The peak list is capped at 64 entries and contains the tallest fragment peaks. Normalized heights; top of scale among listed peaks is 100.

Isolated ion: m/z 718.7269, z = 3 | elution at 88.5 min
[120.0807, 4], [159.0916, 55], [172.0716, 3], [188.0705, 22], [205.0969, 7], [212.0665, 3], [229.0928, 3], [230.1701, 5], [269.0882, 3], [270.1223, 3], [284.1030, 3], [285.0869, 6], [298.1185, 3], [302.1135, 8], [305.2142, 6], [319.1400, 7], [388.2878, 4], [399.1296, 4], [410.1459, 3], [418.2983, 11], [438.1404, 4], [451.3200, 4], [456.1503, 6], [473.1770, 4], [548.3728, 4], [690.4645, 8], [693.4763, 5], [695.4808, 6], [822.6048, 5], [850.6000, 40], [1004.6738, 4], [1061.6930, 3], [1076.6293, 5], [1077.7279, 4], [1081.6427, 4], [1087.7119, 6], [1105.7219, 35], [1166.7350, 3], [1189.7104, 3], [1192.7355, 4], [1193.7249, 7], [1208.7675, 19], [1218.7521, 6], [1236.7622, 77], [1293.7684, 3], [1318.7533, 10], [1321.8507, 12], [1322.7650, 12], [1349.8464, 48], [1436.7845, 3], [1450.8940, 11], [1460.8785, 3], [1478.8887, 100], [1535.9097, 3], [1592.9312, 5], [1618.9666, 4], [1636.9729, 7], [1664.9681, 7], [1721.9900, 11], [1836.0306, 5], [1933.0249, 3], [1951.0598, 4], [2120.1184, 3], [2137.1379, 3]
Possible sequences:
#1 (+304.21)-LK(+304.21)PGTMIEWGNNW: very strong
Chemical formula: C87[13C]14H154N20[15N]4O25S | Precursor error: -0.0 ppm | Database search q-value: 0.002 | Protein: Nipsnap homolog 1 (Nipsnap1, A0A8I6ALY8) | Position in protein: 222-234 | Measured neutral mass: 2153.159 Da | Specificity: one end was not made by the enzyme | Stretches of unproven order: P3-G4
Assigned peaks: 159.0916: W immonium | 172.0716: GN internal | 205.0969: y1 | 229.0928: NN internal | 302.1135: y2-17 | 305.2142: intact tag | 319.1400: y2 | 418.2983: b1 | 473.1770: y4-17 | 822.6048: a2 | 850.6000: b2 | 1004.6738: b4 | 1077.7279: a5 | 1087.7119: b5-18 | 1105.7219: b5 | 1208.7675: a6 | 1218.7521: b6-18 | 1236.7622: b6 | 1321.8507: a7 | 1349.8464: b7 | 1450.8940: a8 | 1460.8785: b8-18 | 1478.8887: b8 | 1636.9729: a9 | 1664.9681: b9 | 1721.9900: b10 | 1836.0306: b11

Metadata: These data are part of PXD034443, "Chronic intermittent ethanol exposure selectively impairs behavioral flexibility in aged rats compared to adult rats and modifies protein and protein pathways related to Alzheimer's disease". The sample was sourced from Rattus norvegicus. Protein cleavage by trypsin. Spectra were acquired on Q Exactive HF.